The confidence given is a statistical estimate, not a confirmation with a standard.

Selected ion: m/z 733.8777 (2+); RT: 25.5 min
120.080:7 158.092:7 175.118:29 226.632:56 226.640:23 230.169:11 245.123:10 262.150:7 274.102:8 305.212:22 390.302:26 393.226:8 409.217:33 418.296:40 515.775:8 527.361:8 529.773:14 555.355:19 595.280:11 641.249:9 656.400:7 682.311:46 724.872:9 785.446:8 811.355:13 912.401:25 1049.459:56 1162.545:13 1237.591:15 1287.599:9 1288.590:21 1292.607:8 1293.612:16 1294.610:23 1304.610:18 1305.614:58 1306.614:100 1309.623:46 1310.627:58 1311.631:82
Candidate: [TMTpro]-LHTESGEFSR - 99%
Chemical formula: C57[13C]7H100N16[15N]2O21
Mass error: -5.3 ppm
Cleavages seen: 8 of 9
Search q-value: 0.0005
Protein: Myosin-4 (Myh4, Q5SX39)
Location: 1284-1293
Species: Mus musculus
Assigned peaks:
120.080 7 immonium F
158.092 7 y1-NH3
175.118 29 y1
226.632 56 ?
226.640 23 ?
230.169 11 ?
245.123 10 y2-NH3
262.150 7 y2
274.102 8 internal-ESG
305.212 22 tag ion
390.302 26 a1
393.226 8 ?
409.217 33 y3
418.296 40 b1
515.775 8 ?
527.361 8 a2
529.773 14 b7^2+
555.355 19 b2
595.280 11 y5
641.249 9 ?
656.400 7 b3
682.311 46 y6
724.872 9 precursor-H2O^2+
785.446 8 b4
811.355 13 y7
912.401 25 y8
1049.459 56 y9
1162.545 13 ?
1237.591 15 ?
1287.599 9 ?
1288.590 21 ?
1292.607 8 ?
1293.612 16 ?
1294.610 23 ?
1304.610 18 ?
1305.614 58 ?
1306.614 100 ?
1309.623 46 ?
1310.627 58 ?
1311.631 82 ?

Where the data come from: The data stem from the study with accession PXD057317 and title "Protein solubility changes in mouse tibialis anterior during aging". The sample was prepared from Mus musculus. Conditions of this sample: material: tibialis anterior muscle; fraction: 54. Proteins were subjected to digestion with trypsin. Note that the data were acquired on Orbitrap Exploris 480 with HCD fragmentation.